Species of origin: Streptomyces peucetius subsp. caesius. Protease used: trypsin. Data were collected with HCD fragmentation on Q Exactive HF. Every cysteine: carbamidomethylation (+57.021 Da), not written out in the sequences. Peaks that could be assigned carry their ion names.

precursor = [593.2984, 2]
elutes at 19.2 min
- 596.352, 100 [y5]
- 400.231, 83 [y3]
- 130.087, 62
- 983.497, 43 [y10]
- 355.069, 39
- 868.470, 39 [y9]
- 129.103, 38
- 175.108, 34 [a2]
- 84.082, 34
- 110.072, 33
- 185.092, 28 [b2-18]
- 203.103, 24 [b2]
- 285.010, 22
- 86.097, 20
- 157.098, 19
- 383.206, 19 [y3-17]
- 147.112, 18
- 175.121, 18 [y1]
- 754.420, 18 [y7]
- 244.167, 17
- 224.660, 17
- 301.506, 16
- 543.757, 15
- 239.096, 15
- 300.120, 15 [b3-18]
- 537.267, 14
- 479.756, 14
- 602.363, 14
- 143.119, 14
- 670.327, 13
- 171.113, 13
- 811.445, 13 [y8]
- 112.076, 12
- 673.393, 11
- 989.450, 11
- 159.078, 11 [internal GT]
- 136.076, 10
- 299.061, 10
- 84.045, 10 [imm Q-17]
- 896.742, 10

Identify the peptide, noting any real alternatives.
TTDGGGTPVPQR
How sure: 99%

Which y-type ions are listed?
y1, y3, y5, y7, y8, y9 and y10.

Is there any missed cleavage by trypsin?
Zero.

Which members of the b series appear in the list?
b2.

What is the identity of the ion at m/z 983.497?
The signal at m/z 983.497 corresponds to y10, namely the last 10 residues (DGGGTPVPQR), charge 1+.